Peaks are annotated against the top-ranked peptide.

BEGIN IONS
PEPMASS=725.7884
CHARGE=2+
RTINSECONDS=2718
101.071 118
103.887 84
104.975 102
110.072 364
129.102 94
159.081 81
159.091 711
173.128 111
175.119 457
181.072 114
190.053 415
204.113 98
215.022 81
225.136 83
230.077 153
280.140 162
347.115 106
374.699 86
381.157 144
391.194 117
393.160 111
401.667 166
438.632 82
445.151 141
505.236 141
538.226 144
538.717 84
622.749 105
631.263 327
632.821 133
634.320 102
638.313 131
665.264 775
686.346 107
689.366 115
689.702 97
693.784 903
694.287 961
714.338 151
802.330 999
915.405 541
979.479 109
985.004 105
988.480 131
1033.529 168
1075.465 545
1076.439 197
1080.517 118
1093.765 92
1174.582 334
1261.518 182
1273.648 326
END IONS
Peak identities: [(110.072, "imm. H"), (159.091, "imm. W"), (175.119, "y1"), (190.053, "b1"), (347.115, "internal-WC[Carbamidomethyl]"), (391.194, "y3"), (393.160, "y6-17(2+)"), (401.667, "y6(2+)"), (505.236, "y4"), (538.226, "y8(2+)"), (622.749, "y9-17(2+)"), (631.263, "y9(2+)"), (665.264, "y5"), (693.784, "parent-64(2+)"), (694.287, "parent-64(2+)+i"), (802.330, "y6"), (915.405, "y7"), (1261.518, "y9")]
Assignment: [Acetyl]-M[Oxidation]WC[Carbamidomethyl]LHC[Carbamidomethyl]NSER
Est. probability: 99%
Mods: acetylation on the N-terminus, oxidation on M1, carbamidomethylation on C3 and carbamidomethylation on C6 | Calculated mass: 1449.5588 Da | From protein: IQ motif and SEC7 domain-containing protein 1 (IQSEC1, Q6DN90) | Location: 1-10 | Precursor neutral mass: 1449.562 Da | Residues the ladder does not order: S8-E9

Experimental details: organism=Homo sapiens. Recorded for this sample: strain: U2OS; treatment: hydroxyurea; time: 2 h; extract: His10-SUMO-2 conjugate purification (denaturing). The protease here was trypsin. Fragmentation was done with HCD.